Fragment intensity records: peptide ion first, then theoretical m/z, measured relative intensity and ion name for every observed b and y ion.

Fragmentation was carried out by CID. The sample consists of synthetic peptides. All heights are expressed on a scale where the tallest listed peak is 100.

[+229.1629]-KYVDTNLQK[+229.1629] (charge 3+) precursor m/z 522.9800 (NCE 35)
252.671	7	y2(2+)
309.213	13	y3(2+)
310.702	2	b3(2+)
358.265	2	b1
366.234	10	y4(2+)
368.216	2	b4(2+)
376.276	71	y1
416.758	10	y5(2+)
418.739	15	b5(2+)
474.272	11	y6(2+)
475.761	17	b6(2+)
504.334	100	y2
532.303	52	b7(2+)
596.332	61	b8(2+)
617.418	14	y3
620.397	9	b3
731.461	4	y4
735.424	9	b4
836.472	4	b5
950.514	4	b6
1063.599	2	b7

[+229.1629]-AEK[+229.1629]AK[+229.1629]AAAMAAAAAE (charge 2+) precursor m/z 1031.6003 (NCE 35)
430.250	1	b2
679.442	16	b7(2+)
705.324	1	y8
714.961	24	b8(2+)
780.481	31	b9(2+)
787.508	3	b3
816.000	55	b10(2+)
816.979	13	y13(2+)
851.518	75	b11(2+)
858.545	3	b4
881.500	1	y14(2+)
887.037	98	b12(2+)
922.555	100	b13(2+)
958.074	59	b14(2+)
1204.656	1	y11
1215.803	2	b5
1275.693	1	y12
1286.840	1	b6
1357.877	2	b7
1428.914	2	b8
1559.955	2	b9
1632.951	1	y13

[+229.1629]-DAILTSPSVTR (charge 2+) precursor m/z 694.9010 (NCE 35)
276.167	2	y2
345.197	50	b1
375.235	2	y3
416.234	58	b2
462.267	2	y4
529.318	77	b3
559.320	23	y5
642.402	51	b4
646.352	28	y6
743.450	32	b5
747.400	59	y7
830.482	39	b6
860.484	100	y8
973.568	46	y9
1014.567	14	b8
1044.605	69	y10
1113.635	10	b9
1214.683	13	b10

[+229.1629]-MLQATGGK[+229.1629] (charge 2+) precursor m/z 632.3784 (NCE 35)
361.211	74	b1
376.276	16	y1
433.297	15	y2
474.295	68	b2
490.319	65	y3
591.366	82	y4
602.353	100	b3
662.403	89	y5
673.390	48	b4
774.438	46	b5
790.462	63	y6
831.460	11	b6
888.481	11	b7
903.546	85	y7

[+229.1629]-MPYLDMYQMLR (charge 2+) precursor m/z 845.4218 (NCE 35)
361.211	38	b1
419.243	1	y3
458.263	7	b2
547.302	2	y4
616.794	1	y9(2+)
621.327	7	b3
665.320	4	y10(2+)
710.365	12	y5
734.411	10	b4
841.406	9	y6
849.438	10	b5
956.433	12	y7
980.478	10	b6
1069.517	5	y8
1143.542	5	b7
1232.580	5	y9
1271.600	5	b8
1329.633	100	y10
1402.641	3	b9
1515.725	15	b10

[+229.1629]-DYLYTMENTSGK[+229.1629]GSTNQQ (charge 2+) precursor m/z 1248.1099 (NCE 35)
508.260	73	b2
621.345	100	b3
634.279	7	y6
784.408	93	b4
885.456	60	b5
931.474	63	b12(2+)
937.941	3	y15(2+)
959.985	23	b13(2+)
991.537	30	y7
994.483	10	y16(2+)
1003.501	33	b14(2+)
1016.496	33	b6
1048.558	53	y8
1076.015	7	y17(2+)
1111.046	13	b16(2+)
1135.590	57	y9
1145.539	70	b7
1175.075	10	b17(2+)
1236.638	10	y10
1259.582	20	b8
1350.681	53	y11
1360.629	17	b9
1447.661	10	b10
1479.724	33	y12
1504.683	3	b11
1610.764	23	y13
1711.812	30	y14
1861.941	13	b12
1874.875	10	y15

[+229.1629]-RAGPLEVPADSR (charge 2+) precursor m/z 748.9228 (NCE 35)
262.151	43	y2
386.271	4	b1
427.258	2	b6(2+)
457.308	1	b2
514.330	1	b3
545.268	4	y5
560.837	1	b9(2+)
618.351	11	b10(2+)
644.336	13	y6
661.867	4	b11(2+)
724.467	2	b5
853.509	17	b6
952.578	5	b7
983.516	1	y9
1040.537	3	y10
1111.574	7	y11
1120.668	1	b9
1235.695	100	b10
1322.727	3	b11

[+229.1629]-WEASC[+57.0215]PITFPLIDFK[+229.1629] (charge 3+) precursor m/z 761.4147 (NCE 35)
376.276	29	y1
416.250	2	b1
481.300	61	y6(2+)
523.344	39	y2
545.292	3	b2
554.834	17	y7(2+)
605.358	15	y8(2+)
616.329	6	b3
638.371	89	y3
703.361	9	b4
751.455	21	y4
790.441	3	y11(2+)
833.957	3	y12(2+)
863.392	39	b5
864.539	23	y5
869.476	2	y13(2+)
933.997	2	y14(2+)
960.445	5	b6
961.592	100	y6
1073.529	20	b7
1108.660	9	y7
1174.576	17	b8
1209.708	6	y8
1321.645	33	b9
1322.792	29	y9